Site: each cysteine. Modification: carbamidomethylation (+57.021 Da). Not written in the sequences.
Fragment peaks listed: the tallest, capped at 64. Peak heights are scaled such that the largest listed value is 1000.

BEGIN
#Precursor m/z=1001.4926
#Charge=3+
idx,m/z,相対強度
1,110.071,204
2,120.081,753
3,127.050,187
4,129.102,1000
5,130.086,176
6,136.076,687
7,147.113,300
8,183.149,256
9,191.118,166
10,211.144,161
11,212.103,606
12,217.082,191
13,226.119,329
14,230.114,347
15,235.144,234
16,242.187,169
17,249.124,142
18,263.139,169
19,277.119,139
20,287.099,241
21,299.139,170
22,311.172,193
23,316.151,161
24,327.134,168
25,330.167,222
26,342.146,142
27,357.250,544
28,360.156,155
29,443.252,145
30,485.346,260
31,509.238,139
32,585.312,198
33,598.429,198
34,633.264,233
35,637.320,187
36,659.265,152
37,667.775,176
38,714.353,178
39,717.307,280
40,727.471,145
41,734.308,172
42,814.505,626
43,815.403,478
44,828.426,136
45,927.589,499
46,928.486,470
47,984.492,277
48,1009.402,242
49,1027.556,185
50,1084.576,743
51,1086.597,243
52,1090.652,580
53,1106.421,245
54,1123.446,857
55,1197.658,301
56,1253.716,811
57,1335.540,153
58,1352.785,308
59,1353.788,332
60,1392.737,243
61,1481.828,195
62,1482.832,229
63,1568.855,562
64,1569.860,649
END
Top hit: [Acetyl]-NDKWT[Phospho]GWNPNVSEVYYLSELKPIK
P(correct): 98%
Other contenders: none
PTMs: acetylation on the N-terminus and phosphorylation on T5
Error: +9.9 ppm
Bond coverage: 12 of 23
Precursor neutral mass: 3001.456 Da
Residues the ladder does not order: N1-V11, P22-I23
Assigned peaks: y(1)-H2O+ 129.102, y(1)-NH3+ 130.086, immonium Y 136.076, y(1)+ 147.113, y(2)-H2O+ 242.187, int(PNV) 311.172, int(VSE) 316.151, int(LSE) 330.167, y(3)+ 357.250, int(LSEL) 443.252, y(4)+ 485.346, y(5)+ 598.429, y(6)+ 727.471, y(7)+ 814.505, y(8)+ 927.589, y(9)+ 1090.652, b(8)-H2O+ 1106.421, y(10)+ 1253.716, y(11)+ 1352.785, y(11)+ iso1 1353.788, y(12)+ 1481.828, y(12)+ iso1 1482.832, y(13)+ 1568.855, y(13)+ iso1 1569.860

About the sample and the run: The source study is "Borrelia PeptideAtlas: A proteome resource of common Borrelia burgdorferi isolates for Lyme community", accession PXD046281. Sample source (organism): Borreliella burgdorferi. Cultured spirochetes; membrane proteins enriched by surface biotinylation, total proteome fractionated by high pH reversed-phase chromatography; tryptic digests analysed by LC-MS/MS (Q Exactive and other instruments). Sample conditions: run type: fraction series; strain: B31-5A4; extract: total proteome, high pH reversed-phase fractionation; fraction: fraction 9.